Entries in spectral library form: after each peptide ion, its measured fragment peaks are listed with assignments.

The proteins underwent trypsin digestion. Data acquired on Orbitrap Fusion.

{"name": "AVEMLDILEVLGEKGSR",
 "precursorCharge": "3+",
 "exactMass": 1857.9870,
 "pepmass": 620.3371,
 "ms2": [[149.10, 43], [149.11, 27], [150.35, 10], [159.09, 13], [171.11, 47, "b_2"], [173.13, 19], [173.43, 72], [201.12, 19, "int(VE-CO)"], [220.33, 13], [229.12, 30, "int(VE)"], [243.13, 13, "int(LE)"], [272.17, 21], [300.16, 38, "b_3"], [342.20, 18, "int(LDI)"], [360.16, 13, "int(VEM)"], [374.17, 15, "int(EML)"], [380.16, 19], [487.77, 29, "y_9^2+"], [494.47, 14], [544.31, 39, "y_10^2+"], [600.85, 28, "y_11^2+"], [633.33, 64, "y_6"], [655.20, 16], [655.37, 16], [658.36, 74, "y_12^2+"], [686.32, 18], [696.87, 25], [697.36, 28], [714.90, 51, "y_13^2+"], [721.41, 19], [746.42, 45, "y_7"], [747.40, 50], [780.42, 38, "y_14^2+"], [835.94, 25, "y_15-H2O^2+"], [836.93, 20], [844.95, 93, "y_15^2+"], [845.46, 100], [872.34, 21], [878.44, 18], [974.52, 49, "y_9"], [1087.61, 48, "y_10"]]}
Assignment confidence: 99%

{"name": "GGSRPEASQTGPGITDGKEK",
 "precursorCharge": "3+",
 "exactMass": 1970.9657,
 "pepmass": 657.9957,
 "ms2": [[173.43, 100], [237.04, 5], [267.11, 5], [371.68, 6, "b_8^2+"], [461.27, 12, "y_4"], [472.76, 42, "y_9^2+"], [477.22, 6, "b_10-H2O^2+"], [483.03, 6], [483.12, 7], [486.24, 7, "b_10^2+"], [501.27, 21, "y_10^2+"], [531.76, 7], [551.79, 13, "y_11^2+"], [570.86, 6], [584.27, 10, "b_6"], [596.30, 9], [604.81, 36], [652.00, 14, "prec-H2O^3+"], [655.31, 8, "b_7"], [677.35, 30, "y_6"], [742.35, 11, "b_8"], [790.43, 9, "y_7"], [847.45, 15, "y_8"], [870.41, 20, "b_9"], [943.45, 8], [944.50, 39, "y_9"], [971.46, 13, "b_10"], [1001.53, 22, "y_10"], [1028.47, 30, "b_11"], [1102.57, 17, "y_11"], [1525.09, 7]]}
Assignment confidence: 99%

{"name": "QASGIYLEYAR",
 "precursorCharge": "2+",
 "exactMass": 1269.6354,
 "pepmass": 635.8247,
 "ms2": [[120.08, 10], [129.10, 9], [136.07, 11, "immonium Y"], [143.12, 4], [154.10, 10], [155.08, 11], [172.11, 15, "a_2"], [173.43, 19], [175.12, 10, "y_1"], [182.09, 14, "b_2-H2O"], [183.07, 5, "b_2-NH3"], [200.10, 15, "b_2"], [217.10, 9], [223.15, 4], [230.15, 3], [246.15, 6, "y_2"], [249.16, 3], [251.15, 3], [252.10, 3], [269.12, 6, "b_3-H2O"], [270.11, 5, "b_3-NH3"], [281.12, 4], [287.13, 3, "b_3"], [309.12, 13], [319.17, 3], [326.14, 6, "b_4-H2O"], [327.13, 21, "b_4-NH3"], [344.15, 3, "b_4"], [386.21, 3], [394.21, 4], [409.22, 16, "y_3"], [411.23, 4], [412.22, 27], [429.24, 3], [439.23, 5, "b_5-H2O"], [440.21, 18, "b_5-NH3"], [460.25, 4], [461.76, 4], [484.57, 4], [484.90, 3], [508.59, 3], [508.92, 9], [509.25, 8], [538.26, 24, "y_4"], [602.29, 4, "b_6-H2O"], [603.29, 4], [617.81, 10], [626.37, 4], [626.82, 95, "prec-H2O^2+"], [651.34, 39, "y_5"], [721.39, 7], [725.85, 5], [726.35, 11], [750.34, 5], [814.41, 100, "y_6"], [828.96, 5], [836.95, 3], [860.39, 3], [878.40, 5], [927.49, 7, "y_7"], [984.51, 18, "y_8"], [1025.47, 4], [1071.55, 50, "y_9"], [1142.58, 8, "y_10"]]}
Assignment confidence: 99%

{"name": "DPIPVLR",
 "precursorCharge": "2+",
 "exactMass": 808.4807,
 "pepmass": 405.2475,
 "ms2": [[157.13, 1], [158.09, 3, "y_1-NH3"], [169.13, 5, "int(PV-CO)"], [175.12, 16, "y_1"], [178.09, 4], [185.16, 1], [197.13, 100, "int(PV)"], [213.09, 16, "b_2"], [241.08, 9], [242.67, 7, "y_4^2+"], [271.18, 5, "y_2-NH3"], [280.17, 2], [288.20, 3, "y_2"], [298.18, 15, "a_3"], [310.21, 1, "int(IPV)"], [326.17, 9, "b_3"], [348.71, 9], [353.70, 4], [362.70, 5], [387.27, 3, "y_3"], [393.25, 2], [396.24, 2, "prec-H2O^2+"], [396.74, 2, "prec-NH3^2+"], [437.20, 1], [467.30, 4, "y_4-NH3"], [484.32, 58, "y_4"], [488.34, 2], [522.29, 4, "b_5"], [595.36, 13], [603.36, 2], [613.37, 38], [623.35, 7], [635.38, 2, "b_6"], [724.40, 15]]}
Assignment confidence: 99%

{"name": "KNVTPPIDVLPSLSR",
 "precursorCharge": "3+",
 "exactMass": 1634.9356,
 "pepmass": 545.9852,
 "ms2": [[136.07, 9], [144.10, 7], [175.12, 7, "y_1"], [191.12, 22], [197.13, 4], [199.18, 12], [201.09, 5], [201.12, 5, "int(VT)"], [215.14, 9], [219.11, 15], [229.12, 8, "int(ID)"], [233.16, 5], [243.13, 9], [263.64, 13], [274.19, 5], [280.16, 20, "y_5^2+"], [314.17, 5], [319.19, 4, "b_6^2+"], [328.19, 5, "y_6-NH3^2+"], [348.15, 6], [423.22, 11, "int(PPID)"], [433.24, 7, "b_8^2+"], [443.26, 12, "b_4"], [460.25, 4], [462.27, 10, "y_4"], [482.77, 6, "b_9^2+"], [492.77, 5], [522.30, 5, "b_5-H2O"], [526.27, 35], [531.25, 9], [531.79, 11], [539.92, 6], [540.32, 7, "b_5"], [542.29, 5, "y_5-NH3"], [559.32, 100, "y_5"], [577.33, 5], [584.79, 5], [588.34, 19, "y_11-H2O^2+"], [590.31, 4], [644.87, 10], [667.35, 6], [672.40, 13, "y_6"], [678.38, 16], [697.33, 10], [700.39, 6], [701.41, 5], [704.38, 15], [708.69, 5], [709.39, 18], [710.41, 4], [729.38, 4], [744.91, 14], [760.93, 7], [761.42, 13], [761.85, 7], [771.47, 5, "y_7"], [777.44, 19], [814.42, 10], [830.47, 5], [865.47, 38, "b_8"], [876.51, 11], [886.49, 13, "y_8"], [964.54, 25, "b_9"], [1062.57, 19]]}
Assignment confidence: 99%

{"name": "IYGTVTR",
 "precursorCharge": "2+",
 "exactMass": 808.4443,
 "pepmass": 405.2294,
 "ms2": [[87.10, 2], [101.07, 4], [110.07, 2], [128.11, 2], [129.10, 7], [130.09, 2], [131.03, 3], [131.08, 2], [136.08, 48, "immonium Y"], [147.11, 4], [155.12, 2], [158.09, 2, "y_1-NH3"], [173.13, 48, "int(TV-CO)"], [174.05, 1], [175.12, 9, "y_1"], [187.11, 2], [187.14, 2], [201.12, 7, "int(TV)"], [209.04, 2], [215.10, 2], [218.15, 2], [237.04, 2], [240.13, 2], [246.18, 2], [249.16, 47, "a_2"], [259.14, 6], [272.17, 1], [276.17, 2, "y_2"], [277.15, 6, "b_2"], [278.68, 1], [289.19, 2], [298.14, 2], [313.19, 3], [329.17, 1], [329.22, 2], [339.68, 2, "y_6-H2O^2+"], [357.68, 2], [358.21, 2, "y_3-NH3"], [360.22, 7], [362.14, 4], [375.24, 4, "y_3"], [386.21, 2], [393.22, 2], [473.31, 4], [476.28, 5, "y_4"], [489.28, 2], [492.28, 2], [493.29, 3], [501.24, 1], [502.24, 2], [503.25, 3], [515.29, 7, "y_5-H2O"], [516.29, 3, "b_5-H2O"], [533.30, 100, "y_5"], [543.31, 8], [544.32, 10], [574.36, 6], [607.31, 7], [608.31, 15], [643.39, 1], [678.36, 3, "y_6-H2O"], [679.35, 2], [696.37, 44, "y_6"], [707.38, 2]]}
Assignment confidence: 99%